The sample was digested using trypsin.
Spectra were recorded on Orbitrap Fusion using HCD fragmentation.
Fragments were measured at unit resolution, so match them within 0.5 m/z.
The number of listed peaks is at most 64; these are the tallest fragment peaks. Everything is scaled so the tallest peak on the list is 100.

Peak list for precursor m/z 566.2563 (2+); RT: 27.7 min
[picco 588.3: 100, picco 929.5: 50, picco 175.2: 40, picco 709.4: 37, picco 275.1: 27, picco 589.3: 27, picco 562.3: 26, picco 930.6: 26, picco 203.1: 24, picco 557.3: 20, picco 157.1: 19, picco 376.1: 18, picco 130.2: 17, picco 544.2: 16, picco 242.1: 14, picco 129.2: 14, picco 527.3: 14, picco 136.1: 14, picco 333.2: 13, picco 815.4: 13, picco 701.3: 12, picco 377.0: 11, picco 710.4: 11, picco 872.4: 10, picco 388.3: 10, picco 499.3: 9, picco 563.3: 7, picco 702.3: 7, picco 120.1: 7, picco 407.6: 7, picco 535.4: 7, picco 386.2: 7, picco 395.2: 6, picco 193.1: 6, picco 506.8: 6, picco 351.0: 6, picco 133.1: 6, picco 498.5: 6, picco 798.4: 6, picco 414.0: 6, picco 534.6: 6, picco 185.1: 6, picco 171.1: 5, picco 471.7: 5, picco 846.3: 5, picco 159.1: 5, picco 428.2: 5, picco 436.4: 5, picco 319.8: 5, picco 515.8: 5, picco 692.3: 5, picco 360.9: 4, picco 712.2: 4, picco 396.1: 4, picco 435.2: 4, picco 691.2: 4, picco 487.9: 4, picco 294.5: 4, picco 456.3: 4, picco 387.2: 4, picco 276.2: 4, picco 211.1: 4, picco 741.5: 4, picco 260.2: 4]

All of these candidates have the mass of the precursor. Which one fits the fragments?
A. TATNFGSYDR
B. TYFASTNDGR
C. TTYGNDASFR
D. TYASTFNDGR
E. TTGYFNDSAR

Answer: E, TTGYFNDSAR.

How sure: secure, 99%
Explained peaks:
120.1	F immonium
136.1	Y immonium
157.1	y1-H2O
175.2	y1 or a2
185.1	b2-H2O
203.1	b2
242.1	b3-H2O
260.2	b3
333.2	y3
395.2	a4
515.8	y9²⁺
544.2	y5-H2O
557.3	precursor-H2O²⁺
562.3	y5
563.3	y5+i
692.3	y6-NH3
709.4	y6
710.4	y6+i
872.4	y7
929.5	y8
930.6	y8+i